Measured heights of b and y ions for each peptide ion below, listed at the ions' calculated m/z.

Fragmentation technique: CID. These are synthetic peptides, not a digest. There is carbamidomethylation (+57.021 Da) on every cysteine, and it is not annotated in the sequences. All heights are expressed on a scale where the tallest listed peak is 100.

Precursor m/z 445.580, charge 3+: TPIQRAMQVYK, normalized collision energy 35
147.11	3	y1
199.11	7	b2
205.13	1	y3(2+)
269.16	1	y4(2+)
298.68	2	b5(2+)
310.18	3	y2
312.19	3	b3
334.20	2	b6(2+)
334.68	2	y5(2+)
399.72	2	b7(2+)
409.24	2	y3
463.75	2	b8(2+)
512.27	33	y8(2+)
513.28	11	b9(2+)
537.30	4	y4
568.82	100	y9(2+)
594.81	4	b10(2+)
596.35	1	b5
617.34	69	y10(2+)
667.39	1	b6
668.34	1	y5
739.38	1	y6
798.43	1	b7
895.48	1	y7
926.49	1	b8
1023.54	1	y8
1025.56	1	b9

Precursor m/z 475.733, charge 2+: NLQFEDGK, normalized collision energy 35
147.11	1	y1
204.13	6	y2
228.13	27	b2
298.14	1	y5(2+)
319.16	6	y3
356.19	17	b3
362.17	4	y6(2+)
418.71	13	y7(2+)
448.20	9	y4
503.26	5	b4
595.27	57	y5
632.30	3	b5
723.33	100	y6
747.33	6	b6
804.35	1	b7
836.41	2	y7

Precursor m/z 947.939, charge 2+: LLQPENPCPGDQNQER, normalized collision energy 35
304.16	1	y2
355.23	3	b3
432.22	1	y3
452.29	1	b4
472.22	1	y8(2+)
546.26	2	y4
552.23	1	y9(2+)
581.33	2	b5
600.76	3	y10(2+)
657.78	5	y11(2+)
674.32	14	y5
695.37	8	b6
722.30	1	y12(2+)
770.83	100	y13(2+)
789.35	2	y6
792.43	1	b7
834.86	19	y14(2+)
846.37	1	y7
891.40	1	y15(2+)
943.42	1	y8
952.46	1	b8
1049.51	1	b9
1103.45	3	y9
1106.53	1	b10
1200.51	33	y10
1221.56	3	b11
1314.55	8	y11
1349.62	1	b12
1443.59	1	y12
1463.66	1	b13
1540.64	20	y13
1591.72	1	b14
1668.70	1	y14
1720.76	1	b15

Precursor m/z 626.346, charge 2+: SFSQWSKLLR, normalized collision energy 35
175.12	1	y1
235.11	13	b2
288.20	9	y2
308.71	1	y5(2+)
322.14	4	b3
401.29	25	y3
426.21	5	b7(2+)
450.20	4	b4
465.78	7	y7(2+)
482.75	6	b8(2+)
509.30	100	y8(2+)
529.38	17	y4
539.29	2	b9(2+)
582.83	17	y9(2+)
616.41	60	y5
636.28	6	b5
723.31	3	b6
802.49	74	y6
851.40	3	b7
930.55	20	y7
964.49	10	b8
1017.58	41	y8
1077.57	13	b9
1164.65	1	y9

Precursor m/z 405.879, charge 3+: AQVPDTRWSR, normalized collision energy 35
131.58	1	y2(2+)
175.12	4	y1
200.10	25	b2
224.62	1	y3(2+)
262.15	2	y2
299.17	18	b3
353.19	49	y5(2+)
396.22	21	b4
410.71	1	y6(2+)
448.23	1	y3
459.23	61	y7(2+)
477.74	7	b8(2+)
508.77	100	y8(2+)
511.25	12	b5
521.26	4	b9(2+)
572.80	2	y9(2+)
604.33	1	y4
612.30	1	b6
705.38	1	y5
768.40	1	b7
820.41	1	y6
954.48	1	b8

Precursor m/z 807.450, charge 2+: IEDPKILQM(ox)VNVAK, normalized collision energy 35
243.13	1	b2
317.22	1	y3
358.16	3	b3
405.24	1	b7(2+)
431.26	4	y4
455.21	1	b4
469.27	1	b8(2+)
516.30	1	y9(2+)
530.33	3	y5
542.79	2	b9(2+)
580.35	4	y10(2+)
583.31	3	b5
592.32	1	b10(2+)
628.87	100	y11(2+)
649.34	4	b11(2+)
677.37	7	y6
686.39	15	y12(2+)
696.39	9	b6
698.88	8	b12(2+)
734.40	4	b13(2+)
750.91	6	y13(2+)
809.48	1	b7
918.51	16	y8
937.54	2	b8
1031.59	14	y9
1084.57	2	b9
1159.69	1	y10
1183.64	3	b10
1256.74	3	y11
1297.68	3	b11
1371.77	2	y12
1396.75	4	b12
1467.79	3	b13

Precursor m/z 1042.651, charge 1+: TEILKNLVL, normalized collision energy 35
344.18	7	b3
344.25	7	y3
457.27	4	b4
585.36	5	b5
586.39	6	y5
699.40	14	b6
699.48	14	y6
812.49	36	b7
812.56	36	y7
911.56	100	b8

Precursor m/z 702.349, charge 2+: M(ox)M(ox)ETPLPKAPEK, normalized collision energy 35
276.16	2	y2
295.08	28	b2
335.20	1	y6(2+)
373.21	70	y3
424.12	14	b3
444.25	43	y4
516.25	3	b9(2+)
525.17	55	b4
555.31	4	y10(2+)
564.78	2	b10(2+)
572.34	6	y5
622.22	6	b5
669.39	100	y6
735.31	31	b6
782.48	3	y7
832.36	1	b7
879.53	87	y8
960.45	5	b8
980.58	23	y9
1031.49	20	b9
1109.62	11	y10
1128.54	1	b10
1256.66	1	y11
1257.59	3	b11

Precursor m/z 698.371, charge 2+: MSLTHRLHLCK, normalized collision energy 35
219.08	2	b2
307.14	48	y2
332.16	3	b3
413.74	1	y6(2+)
420.23	41	y3
420.23	41	b7(2+)
433.21	6	b4
482.27	11	y7(2+)
488.76	28	b8(2+)
532.79	26	y8(2+)
545.30	53	b9(2+)
557.29	32	y4
570.27	17	b5
589.33	32	y9(2+)
625.32	80	b10(2+)
632.85	23	y10(2+)
670.37	28	y5
726.37	39	b6
826.47	32	y6
839.46	50	b7
963.53	39	y7
976.51	100	b8
1064.58	16	y8
1089.60	92	b9
1177.66	2	y9
1249.63	2	b10
1264.69	3	y10